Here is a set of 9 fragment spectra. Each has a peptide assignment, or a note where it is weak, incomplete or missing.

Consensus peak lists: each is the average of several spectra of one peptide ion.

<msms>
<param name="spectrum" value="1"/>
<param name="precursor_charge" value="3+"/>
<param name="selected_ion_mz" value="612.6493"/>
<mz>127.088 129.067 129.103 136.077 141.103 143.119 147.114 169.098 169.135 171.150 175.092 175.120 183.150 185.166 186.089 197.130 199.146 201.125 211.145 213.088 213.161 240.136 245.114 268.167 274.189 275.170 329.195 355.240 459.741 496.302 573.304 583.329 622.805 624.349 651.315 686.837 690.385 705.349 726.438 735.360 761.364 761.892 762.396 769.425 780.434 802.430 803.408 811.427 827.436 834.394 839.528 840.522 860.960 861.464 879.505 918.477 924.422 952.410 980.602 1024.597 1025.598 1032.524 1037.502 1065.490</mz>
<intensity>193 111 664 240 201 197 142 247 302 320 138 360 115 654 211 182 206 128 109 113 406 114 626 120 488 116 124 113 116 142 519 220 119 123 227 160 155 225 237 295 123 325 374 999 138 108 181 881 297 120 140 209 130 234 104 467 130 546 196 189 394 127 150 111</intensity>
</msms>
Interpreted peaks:
175.120: y(1) +R
496.302: y(4) +HAI
690.385: y(6) +GH
459.741: y(8)^2 +PM
1032.524: y(9) +N
622.805: y(11)^2 +PD
651.315: y(12)^2 +G
686.837: y(13)^2 +A
735.360: y(14)^2 +P
169.098: b(2) +PA
268.167: b(3) +V
918.477: b(10)
141.103: a(2)
Best candidate: PAVVPAGPDNPMGHHAIR [secure, 99%]

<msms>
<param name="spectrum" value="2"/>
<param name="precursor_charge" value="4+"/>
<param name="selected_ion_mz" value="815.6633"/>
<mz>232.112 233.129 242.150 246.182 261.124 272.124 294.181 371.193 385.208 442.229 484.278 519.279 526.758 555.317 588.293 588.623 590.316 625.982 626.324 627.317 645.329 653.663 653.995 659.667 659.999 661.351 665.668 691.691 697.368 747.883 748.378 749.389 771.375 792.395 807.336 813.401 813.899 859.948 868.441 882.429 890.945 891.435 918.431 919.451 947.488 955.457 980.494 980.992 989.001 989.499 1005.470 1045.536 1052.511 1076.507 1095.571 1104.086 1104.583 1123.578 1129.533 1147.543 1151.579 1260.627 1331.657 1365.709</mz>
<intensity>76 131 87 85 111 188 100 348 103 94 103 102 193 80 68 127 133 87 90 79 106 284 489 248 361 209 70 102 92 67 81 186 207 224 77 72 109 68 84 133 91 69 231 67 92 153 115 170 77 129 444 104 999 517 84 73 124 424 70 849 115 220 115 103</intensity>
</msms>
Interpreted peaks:
246.182: y(2) +VK
519.279: y(5) +SGE
590.316: y(6) +A
661.351: y(7) +A
792.395: y(8) +M
955.457: y(9) +Y
1052.511: y(10) +P
526.758: y(10)^2
1123.578: y(20)^2
749.389: y(20)^3
1151.579: b(10)
1365.709: b(12) +TL
891.435: b(15)^2 +F[Deamidated]MH
1104.583: b(19)^2
868.441: b(8)-NH3
748.378: b(13)-H2O^2
813.899: b(14)-H2O^2
882.429: b(15)-H2O^2
989.499: b(17)-H2O^2
1095.571: b(19)-H2O^2
232.112: a(2)
Best candidate: QMAVEIGREHTLF[Deamidated]MHLTLVPYMAASGEVK [probable, 90%]

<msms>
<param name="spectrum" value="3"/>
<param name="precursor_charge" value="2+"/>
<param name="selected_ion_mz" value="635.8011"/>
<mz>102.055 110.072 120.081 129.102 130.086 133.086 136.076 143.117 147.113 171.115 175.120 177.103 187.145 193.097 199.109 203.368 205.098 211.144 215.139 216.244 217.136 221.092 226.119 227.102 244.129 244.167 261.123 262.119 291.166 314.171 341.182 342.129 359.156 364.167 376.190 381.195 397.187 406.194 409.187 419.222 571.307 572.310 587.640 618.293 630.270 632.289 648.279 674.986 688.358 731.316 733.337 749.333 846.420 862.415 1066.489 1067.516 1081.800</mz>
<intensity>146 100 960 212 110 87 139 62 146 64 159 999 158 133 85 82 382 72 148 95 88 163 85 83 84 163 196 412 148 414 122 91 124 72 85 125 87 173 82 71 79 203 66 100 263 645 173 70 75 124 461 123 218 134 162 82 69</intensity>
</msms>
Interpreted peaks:
147.113: y(1) +K
291.166: y(3) +GS
406.194: y(4) +D
632.289: y(6) +PE
733.337: y(7) +T
862.415: y(8) +I[Oxidation]
205.098: b(2) +GF
262.119: b(3) +G
409.187: b(4) +F
129.102: y(1)-H2O
130.086: y(1)-NH3
177.103: a(2)
381.195: a(4)
171.115: int. TP-CO
199.109: int. TP
227.102: int. PE
342.129: int. PED
102.055: immonium E
120.081: immonium F
Best candidate: GFGFI[Oxidation]TPEDGSK [secure, 99%]

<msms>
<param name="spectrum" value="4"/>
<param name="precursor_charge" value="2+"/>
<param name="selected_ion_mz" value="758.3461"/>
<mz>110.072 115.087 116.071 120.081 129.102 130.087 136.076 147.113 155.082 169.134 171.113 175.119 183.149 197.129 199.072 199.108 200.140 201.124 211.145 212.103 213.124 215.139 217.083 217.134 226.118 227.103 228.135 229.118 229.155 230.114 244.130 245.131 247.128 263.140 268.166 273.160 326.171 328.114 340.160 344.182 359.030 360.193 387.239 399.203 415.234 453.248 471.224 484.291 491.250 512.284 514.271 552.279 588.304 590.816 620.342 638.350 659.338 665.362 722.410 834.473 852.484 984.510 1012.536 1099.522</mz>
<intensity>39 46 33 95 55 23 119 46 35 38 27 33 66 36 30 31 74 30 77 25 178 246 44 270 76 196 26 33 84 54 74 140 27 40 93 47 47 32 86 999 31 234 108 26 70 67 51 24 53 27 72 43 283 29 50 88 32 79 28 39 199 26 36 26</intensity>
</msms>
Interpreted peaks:
147.113: y(1) +K
722.410: y(6)
984.510: y(8) +DF
1099.522: y(9) +D
217.083: b(2) +ES
129.102: y(1)-H2O
130.087: y(1)-NH3
199.072: b(2)-H2O
328.114: b(3)-H2O
120.081: immonium F
Best candidate: ESEADDFSFDLLK [probable, 90%]

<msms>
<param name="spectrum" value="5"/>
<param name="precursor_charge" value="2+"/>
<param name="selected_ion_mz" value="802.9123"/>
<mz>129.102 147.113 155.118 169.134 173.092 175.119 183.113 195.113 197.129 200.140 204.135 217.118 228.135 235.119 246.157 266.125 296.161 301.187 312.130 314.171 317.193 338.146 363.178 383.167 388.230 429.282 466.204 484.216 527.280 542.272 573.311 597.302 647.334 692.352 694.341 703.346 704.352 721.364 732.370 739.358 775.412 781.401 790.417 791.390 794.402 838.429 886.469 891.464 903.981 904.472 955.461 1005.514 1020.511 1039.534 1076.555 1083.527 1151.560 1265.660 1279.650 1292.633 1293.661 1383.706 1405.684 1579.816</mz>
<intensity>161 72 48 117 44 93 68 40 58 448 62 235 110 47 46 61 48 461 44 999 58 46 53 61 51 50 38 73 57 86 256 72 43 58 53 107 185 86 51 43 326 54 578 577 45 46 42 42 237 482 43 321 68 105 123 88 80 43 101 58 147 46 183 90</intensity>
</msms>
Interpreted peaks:
175.119: y(1) +R
246.157: y(2) +A
317.193: y(3) +A
388.230: y(4) +A
573.311: y(6) +GQ
704.352: y(7) +M
791.390: y(8) +S
904.472: y(9) +L
1005.514: y(10) +T
1076.555: y(11) +A
1405.684: y(16)
703.346: y(16)^2
200.140: b(2) +AK
694.341: y(16)-H2O^2
183.113: b(2)-NH3
794.402: prec-NH3^2
Best candidate: AKAGGGSATLSMGQAAAR [secure, 99%]

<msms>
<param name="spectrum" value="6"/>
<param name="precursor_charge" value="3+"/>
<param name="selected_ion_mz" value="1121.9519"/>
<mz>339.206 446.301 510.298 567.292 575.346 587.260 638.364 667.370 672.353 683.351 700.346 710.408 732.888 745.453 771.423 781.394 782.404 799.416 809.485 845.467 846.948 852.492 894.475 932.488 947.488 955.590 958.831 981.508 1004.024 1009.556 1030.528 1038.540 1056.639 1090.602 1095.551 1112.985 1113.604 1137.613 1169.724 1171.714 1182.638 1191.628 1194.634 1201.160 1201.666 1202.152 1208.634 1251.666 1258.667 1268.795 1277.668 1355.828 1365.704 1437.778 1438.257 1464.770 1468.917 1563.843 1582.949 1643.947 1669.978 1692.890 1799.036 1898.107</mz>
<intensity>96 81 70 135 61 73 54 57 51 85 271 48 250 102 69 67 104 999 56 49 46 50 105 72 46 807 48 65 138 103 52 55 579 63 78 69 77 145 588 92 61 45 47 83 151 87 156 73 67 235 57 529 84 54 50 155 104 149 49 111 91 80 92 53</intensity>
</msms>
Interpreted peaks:
446.301: y(4)
575.346: y(5) +E
745.453: y(7) +GL
955.590: y(9) +PL
1056.639: y(10) +T
1169.724: y(11) +L
1268.795: y(12) +V
1355.828: y(13) +S
1468.917: y(14) +L
1582.949: y(15) +N
1669.978: y(16) +S
1799.036: y(17) +E
1898.107: y(18) +V
339.206: int. PLQ
510.298: int. PLGLE
567.292: int. PLQGGN
Best candidate: FT[HexNAc]HLVPLQGGNVVESNLSVLTPLGLESLVK [uncertain, 60%]; else FTHLVPLQGGN[HexNAc]VVESNLSVLTPLGLESLVK [outside chance, 25%]
The peaks do not settle the modification site.

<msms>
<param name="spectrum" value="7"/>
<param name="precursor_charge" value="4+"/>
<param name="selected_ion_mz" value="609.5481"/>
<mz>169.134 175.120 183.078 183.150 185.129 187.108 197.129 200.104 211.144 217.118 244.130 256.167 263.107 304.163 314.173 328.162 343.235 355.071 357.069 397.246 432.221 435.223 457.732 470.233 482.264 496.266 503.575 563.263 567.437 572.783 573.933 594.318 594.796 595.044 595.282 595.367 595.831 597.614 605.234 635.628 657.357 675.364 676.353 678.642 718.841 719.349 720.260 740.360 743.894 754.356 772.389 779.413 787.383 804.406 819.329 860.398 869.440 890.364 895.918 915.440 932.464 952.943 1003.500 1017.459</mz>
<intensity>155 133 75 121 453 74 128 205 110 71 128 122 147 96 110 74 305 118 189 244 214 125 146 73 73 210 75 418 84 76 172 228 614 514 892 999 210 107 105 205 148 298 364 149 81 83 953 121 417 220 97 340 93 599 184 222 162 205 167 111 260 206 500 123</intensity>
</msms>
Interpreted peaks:
343.235: y(3) +PVK
657.357: y(6) +ANE
772.389: y(7) +D
869.440: y(8) +P
435.223: y(8)^2
675.364: y(13)^2
743.894: y(14)^2 +H
496.266: y(14)^3
779.413: y(15)^2 +A
Best candidate: RC[Carbamidomethyl]PFCDVAHGRPVAPDANEPVK [probable, 90%]

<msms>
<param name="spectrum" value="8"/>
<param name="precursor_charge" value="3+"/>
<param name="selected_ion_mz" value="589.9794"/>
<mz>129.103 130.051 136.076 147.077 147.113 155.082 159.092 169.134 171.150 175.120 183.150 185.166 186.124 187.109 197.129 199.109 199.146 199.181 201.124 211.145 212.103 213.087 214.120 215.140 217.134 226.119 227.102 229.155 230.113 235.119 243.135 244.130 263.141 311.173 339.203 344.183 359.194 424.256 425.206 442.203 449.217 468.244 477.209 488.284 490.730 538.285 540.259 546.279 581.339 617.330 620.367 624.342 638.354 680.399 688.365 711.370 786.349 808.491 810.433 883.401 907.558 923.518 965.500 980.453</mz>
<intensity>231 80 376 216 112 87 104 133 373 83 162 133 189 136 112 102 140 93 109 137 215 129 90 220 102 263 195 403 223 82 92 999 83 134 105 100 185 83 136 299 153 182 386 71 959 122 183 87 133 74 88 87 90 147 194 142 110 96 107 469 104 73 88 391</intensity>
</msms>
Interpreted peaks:
175.120: y(1) +R
488.284: y(4) +EIA
617.330: y(5) +E
688.365: y(6) +A
214.120: b(2) +NV
186.124: a(2)
Best candidate: NVNPSLINEVAEEIAR [probable, 90%]

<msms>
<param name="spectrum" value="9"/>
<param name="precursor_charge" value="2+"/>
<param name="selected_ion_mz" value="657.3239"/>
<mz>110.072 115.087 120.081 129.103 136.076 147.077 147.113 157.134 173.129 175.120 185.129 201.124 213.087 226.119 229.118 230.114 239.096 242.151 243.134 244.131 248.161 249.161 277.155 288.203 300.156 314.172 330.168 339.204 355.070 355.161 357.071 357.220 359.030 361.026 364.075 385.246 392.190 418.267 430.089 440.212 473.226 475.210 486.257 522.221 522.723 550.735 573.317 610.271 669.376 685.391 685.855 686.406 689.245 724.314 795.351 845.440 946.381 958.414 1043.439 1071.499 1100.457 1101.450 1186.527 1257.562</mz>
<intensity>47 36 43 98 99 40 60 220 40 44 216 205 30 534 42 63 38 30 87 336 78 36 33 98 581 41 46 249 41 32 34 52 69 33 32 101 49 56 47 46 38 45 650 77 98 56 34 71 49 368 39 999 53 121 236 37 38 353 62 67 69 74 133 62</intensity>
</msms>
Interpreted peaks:
147.113: y(1) +K
248.161: y(2) +T
418.267: y(4) +GI
185.129: b(2) +IA
300.156: b(3) +D
129.103: y(1)-H2O
157.134: a(2)
136.076: immonium Y
Best candidate: IADIYANC[Dioxidation]GITK [probable, 90%]

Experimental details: Biological source: Escherichia coli. The method of fragmentation was HCD.